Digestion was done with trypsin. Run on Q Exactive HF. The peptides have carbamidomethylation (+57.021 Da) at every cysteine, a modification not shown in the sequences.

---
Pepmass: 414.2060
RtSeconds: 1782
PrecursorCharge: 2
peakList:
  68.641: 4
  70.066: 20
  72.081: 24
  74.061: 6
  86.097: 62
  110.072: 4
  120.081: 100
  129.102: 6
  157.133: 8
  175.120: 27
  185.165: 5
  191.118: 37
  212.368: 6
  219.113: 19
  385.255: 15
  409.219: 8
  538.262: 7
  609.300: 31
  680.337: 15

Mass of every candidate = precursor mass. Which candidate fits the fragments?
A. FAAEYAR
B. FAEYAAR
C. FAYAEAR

The answer is FAAEYAR, option A.

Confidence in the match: almost certain
Peak labels: imm. F 120.081, a2 191.118, y5 609.300, y1 175.120, b2 219.113, y6 680.337, y3 409.219, y4 538.262